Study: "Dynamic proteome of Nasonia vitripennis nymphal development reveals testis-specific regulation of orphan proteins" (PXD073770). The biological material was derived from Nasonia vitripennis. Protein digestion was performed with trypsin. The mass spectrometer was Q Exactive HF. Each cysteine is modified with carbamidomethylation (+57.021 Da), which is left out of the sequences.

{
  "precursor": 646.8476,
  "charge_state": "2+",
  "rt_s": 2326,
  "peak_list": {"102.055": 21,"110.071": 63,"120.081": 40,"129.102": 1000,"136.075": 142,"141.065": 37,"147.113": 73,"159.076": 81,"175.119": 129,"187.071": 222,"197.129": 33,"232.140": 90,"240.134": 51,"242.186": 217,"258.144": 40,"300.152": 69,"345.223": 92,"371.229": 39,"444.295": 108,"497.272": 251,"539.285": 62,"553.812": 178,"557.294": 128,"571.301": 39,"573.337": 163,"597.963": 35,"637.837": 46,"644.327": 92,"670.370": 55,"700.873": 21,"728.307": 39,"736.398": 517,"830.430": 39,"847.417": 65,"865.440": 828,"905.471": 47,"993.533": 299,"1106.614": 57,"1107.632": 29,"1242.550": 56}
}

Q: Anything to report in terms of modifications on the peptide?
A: None to report.

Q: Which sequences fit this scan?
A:
* GELKEYEVIGR, 99%

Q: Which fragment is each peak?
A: 175.119 = y_1, 232.140 = y_2, 345.223 = y_3, 444.295 = y_4, 573.337 = y_5, 736.398 = y_6, 865.440 = y_7, 993.533 = y_8, 497.272 = y_8^2, 1106.614 = y_9, 553.812 = y_9^2, 187.071 = b_2, 300.152 = b_3, 557.294 = b_5, 539.285 = b_5-18, 159.076 = a_2, 637.837 = precursor-18^2, 240.134 = int KE-18, 242.186 = int LK, 258.144 = int KE, 371.229 = int ELK, 102.055 = immonium E, 136.075 = immonium Y

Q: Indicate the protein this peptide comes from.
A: 60S ribosomal protein L18a (100117500, A0A7M7H862), residues 5 to 15 (shared; other genes: 1).

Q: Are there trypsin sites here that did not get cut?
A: 1 missed, following K4.

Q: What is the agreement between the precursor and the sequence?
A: The computed m/z is 646.8459; the error is therefore +2.7 ppm.

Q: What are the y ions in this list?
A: y1, y2, y3, y4, y5, y6, y7, y8 and y9.